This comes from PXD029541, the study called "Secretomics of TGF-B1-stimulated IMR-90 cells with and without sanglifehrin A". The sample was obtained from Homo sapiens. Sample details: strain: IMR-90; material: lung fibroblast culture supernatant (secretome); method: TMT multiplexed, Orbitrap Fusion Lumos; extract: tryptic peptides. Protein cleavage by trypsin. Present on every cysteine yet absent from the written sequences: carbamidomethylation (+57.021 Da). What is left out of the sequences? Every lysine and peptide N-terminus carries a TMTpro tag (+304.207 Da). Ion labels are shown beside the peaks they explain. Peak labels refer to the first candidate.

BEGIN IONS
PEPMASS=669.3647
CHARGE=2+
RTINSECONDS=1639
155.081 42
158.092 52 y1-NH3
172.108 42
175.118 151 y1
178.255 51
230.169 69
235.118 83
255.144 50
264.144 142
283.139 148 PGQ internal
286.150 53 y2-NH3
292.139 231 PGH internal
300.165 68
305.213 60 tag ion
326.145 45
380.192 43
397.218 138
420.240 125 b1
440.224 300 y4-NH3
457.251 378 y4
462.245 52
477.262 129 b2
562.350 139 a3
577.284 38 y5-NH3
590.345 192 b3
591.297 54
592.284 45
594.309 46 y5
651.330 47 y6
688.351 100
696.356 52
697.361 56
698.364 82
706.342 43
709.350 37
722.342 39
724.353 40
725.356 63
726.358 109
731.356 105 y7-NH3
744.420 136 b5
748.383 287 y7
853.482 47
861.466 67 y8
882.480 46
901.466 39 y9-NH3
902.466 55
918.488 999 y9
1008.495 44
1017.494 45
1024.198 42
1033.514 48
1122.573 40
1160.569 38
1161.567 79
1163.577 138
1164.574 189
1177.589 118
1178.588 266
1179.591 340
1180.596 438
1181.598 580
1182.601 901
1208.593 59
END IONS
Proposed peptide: DGLPGHPGQR
Conf.: very strong
Theoretical neutral mass: 1336.7172 Da
Precursor mass error: -1.8 ppm
Intensity explained: 42%
Stretches of unproven order: P7-Q9